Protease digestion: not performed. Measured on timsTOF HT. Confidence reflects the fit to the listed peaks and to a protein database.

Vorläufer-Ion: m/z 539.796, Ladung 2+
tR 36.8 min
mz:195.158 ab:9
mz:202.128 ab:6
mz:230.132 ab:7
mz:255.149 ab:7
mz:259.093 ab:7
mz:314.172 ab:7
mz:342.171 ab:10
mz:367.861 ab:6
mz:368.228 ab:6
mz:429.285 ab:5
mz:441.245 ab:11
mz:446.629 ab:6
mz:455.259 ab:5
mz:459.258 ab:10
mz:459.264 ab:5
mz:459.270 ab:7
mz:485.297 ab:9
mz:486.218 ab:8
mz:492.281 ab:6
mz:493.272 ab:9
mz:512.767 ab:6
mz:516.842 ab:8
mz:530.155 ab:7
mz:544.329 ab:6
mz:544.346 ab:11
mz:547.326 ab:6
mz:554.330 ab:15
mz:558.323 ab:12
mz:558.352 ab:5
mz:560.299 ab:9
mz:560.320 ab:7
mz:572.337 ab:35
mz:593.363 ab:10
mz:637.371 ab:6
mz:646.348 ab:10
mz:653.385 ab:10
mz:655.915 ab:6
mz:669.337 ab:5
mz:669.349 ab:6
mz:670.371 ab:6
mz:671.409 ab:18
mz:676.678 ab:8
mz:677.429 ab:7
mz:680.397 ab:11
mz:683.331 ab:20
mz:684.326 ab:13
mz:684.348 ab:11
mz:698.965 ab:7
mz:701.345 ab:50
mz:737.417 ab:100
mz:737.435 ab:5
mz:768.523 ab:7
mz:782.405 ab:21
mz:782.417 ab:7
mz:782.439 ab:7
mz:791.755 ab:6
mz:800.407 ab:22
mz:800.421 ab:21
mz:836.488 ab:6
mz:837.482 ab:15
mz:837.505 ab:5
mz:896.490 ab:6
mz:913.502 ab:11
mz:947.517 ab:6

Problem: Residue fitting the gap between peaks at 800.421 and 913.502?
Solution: Subtraction gives 113.081, which matches the residue mass of leucine or isoleucine (L/I) (113.084).

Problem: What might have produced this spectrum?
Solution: [+42.0106]-AEVGSKSVLF
How sure: 0.99

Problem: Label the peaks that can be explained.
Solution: a3 (314.172), b3 (342.171), b5 (486.218), y5 (593.363), y6 (680.397), b7-H2O (683.331), b7-NH3 (684.326), b7 (701.345), y7 (737.417), b8-H2O (782.405), b8 (800.421), y8 (836.488), b9 (913.502), y9-H2O (947.517)